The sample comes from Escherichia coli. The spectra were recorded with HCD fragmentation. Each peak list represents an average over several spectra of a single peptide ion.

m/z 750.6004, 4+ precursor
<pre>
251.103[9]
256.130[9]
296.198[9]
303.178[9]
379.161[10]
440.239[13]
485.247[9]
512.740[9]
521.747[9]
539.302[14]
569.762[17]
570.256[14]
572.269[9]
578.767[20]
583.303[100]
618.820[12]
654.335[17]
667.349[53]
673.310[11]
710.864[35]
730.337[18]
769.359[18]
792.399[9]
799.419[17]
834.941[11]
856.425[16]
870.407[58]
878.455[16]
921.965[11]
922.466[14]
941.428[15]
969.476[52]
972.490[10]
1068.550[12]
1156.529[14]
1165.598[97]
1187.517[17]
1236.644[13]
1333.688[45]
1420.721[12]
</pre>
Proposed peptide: [Carboxymethyl]-VGDKDTGPNTGGMGAYSPAPVVTDDVHQR
Posterior probability: 0.99
Chemical formula: C125H195N37O47S
Matched intensity: 75%
Bond coverage: 14 of 28
Protein: Phosphoribosylamine--glycine ligase (purD, P15640)
Location: 218-246
Order not shown by the fragments: V1-M13, G14-A15, Q28-R29
Peaks accounted for:
<pre>
251.103[9] internal YS
256.130[9] internal TGP
296.198[9] internal PVV
303.178[9] y2
379.161[10] internal GAYS
440.239[13] y3
485.247[9] y8(2+)
512.740[9] unknown
521.747[9] unknown
539.302[14] y4
569.762[17] unknown
570.256[14] b12-H2O(2+)
572.269[9] unknown
578.767[20] unknown
583.303[100] y10(2+)
618.820[12] y11(2+)
654.335[17] y5
667.349[53] y12(2+)
673.310[11] unknown
710.864[35] y13(2+)
730.337[18] unknown
769.359[18] y6
792.399[9] y14(2+)
799.419[17] unknown
834.941[11] unknown
856.425[16] y16(2+)
870.407[58] y7
878.455[16] unknown
921.965[11] unknown
922.466[14] unknown
941.428[15] unknown
969.476[52] y8
972.490[10] unknown
1068.550[12] y9
1156.529[14] unknown
1165.598[97] y10
1187.517[17] unknown
1236.644[13] y11
1333.688[45] y12
1420.721[12] y13
</pre>